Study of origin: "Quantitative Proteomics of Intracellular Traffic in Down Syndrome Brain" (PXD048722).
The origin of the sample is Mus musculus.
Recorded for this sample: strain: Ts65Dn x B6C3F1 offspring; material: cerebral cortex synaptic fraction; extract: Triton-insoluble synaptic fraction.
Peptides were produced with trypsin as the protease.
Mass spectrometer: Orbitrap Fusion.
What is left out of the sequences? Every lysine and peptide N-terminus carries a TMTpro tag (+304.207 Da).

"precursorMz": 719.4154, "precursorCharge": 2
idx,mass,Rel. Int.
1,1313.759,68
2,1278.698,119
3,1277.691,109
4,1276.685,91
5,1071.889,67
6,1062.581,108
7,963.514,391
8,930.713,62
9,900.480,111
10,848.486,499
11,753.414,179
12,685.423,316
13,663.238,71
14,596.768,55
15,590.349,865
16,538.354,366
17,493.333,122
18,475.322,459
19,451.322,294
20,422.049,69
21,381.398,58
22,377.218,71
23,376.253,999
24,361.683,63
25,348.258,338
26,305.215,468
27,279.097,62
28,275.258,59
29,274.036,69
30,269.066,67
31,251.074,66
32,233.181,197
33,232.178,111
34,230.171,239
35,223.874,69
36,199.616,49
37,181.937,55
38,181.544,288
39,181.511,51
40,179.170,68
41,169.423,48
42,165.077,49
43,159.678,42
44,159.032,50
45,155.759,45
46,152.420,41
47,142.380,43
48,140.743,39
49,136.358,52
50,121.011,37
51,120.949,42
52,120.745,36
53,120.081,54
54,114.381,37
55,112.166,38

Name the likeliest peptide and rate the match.
AVN(+0.98)YFSK, very high

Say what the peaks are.
y1+ = 451.322 | y2+ = 538.354 | y3+ = 685.423 | y4+ = 848.486 | y5+ = 963.514 | y6+ = 1062.581 | b1+ = 376.253 | b2+ = 475.322 | b3+ = 590.349 | b4+ = 753.414 | b5+ = 900.480 | a1+ = 348.258 | int(N(+0.98)Y) = 279.097 | F immonium = 120.081 | whole tag = 305.215

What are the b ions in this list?
b1, b2, b3, b4 and b5.